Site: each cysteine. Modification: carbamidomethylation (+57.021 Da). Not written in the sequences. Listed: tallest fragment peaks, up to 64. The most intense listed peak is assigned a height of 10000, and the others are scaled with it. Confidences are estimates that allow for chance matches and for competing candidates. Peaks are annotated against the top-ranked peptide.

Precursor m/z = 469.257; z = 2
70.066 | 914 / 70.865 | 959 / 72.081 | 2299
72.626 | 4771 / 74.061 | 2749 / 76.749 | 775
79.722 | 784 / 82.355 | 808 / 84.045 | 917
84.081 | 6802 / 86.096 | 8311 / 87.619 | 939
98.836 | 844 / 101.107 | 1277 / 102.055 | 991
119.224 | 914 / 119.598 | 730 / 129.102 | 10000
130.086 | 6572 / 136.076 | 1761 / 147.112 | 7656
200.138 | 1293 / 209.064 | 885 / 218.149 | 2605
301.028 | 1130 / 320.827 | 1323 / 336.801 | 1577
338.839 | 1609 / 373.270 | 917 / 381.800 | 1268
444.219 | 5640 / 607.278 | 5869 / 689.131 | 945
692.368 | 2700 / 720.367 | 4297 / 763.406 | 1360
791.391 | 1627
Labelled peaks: a(1) 74.061 | immonium K-NH3 84.081 | immonium L/I 86.096 | immonium K 101.107 | y(1)-H2O 129.102 | y(1)-NH3 130.086 | immonium Y 136.076 | y(1) 147.112 | y(2)-H2O 200.138 | y(2) 218.149 | b(4) 444.219 | b(5) 607.278 | a(6) 692.368 | b(6) 720.367 | a(7) 763.406 | b(7) 791.391
Proposed peptide: TRADYLAK (confidence 99%)
Modified residues: none | Molecular formula: C41H68N12O13 | Theoretical neutral mass: 936.5029 Da | Cleavages seen: 4 of 7 | From protein: Type I restriction enzyme endonuclease subunit (NITMOv2_1464, A0A0K2GA96) | Residues: 907-914 | Taxon: Nitrospira moscoviensis | Order taken from the database: T1-D4

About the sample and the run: Sample: Nitrospira moscoviensis. Experimental condition: run type: fraction series; strain: M-1; genome: NZ_CP011801.1; material: cells; medium: NOB mineral salts medium with nitrite; setting: membrane bioreactor, steady state; extract: soluble protein fraction, high pH reversed-phase fractionated; fraction: high pH fraction 8. The enzyme used for digestion was trypsin. Instrument for these spectra: Q Exactive.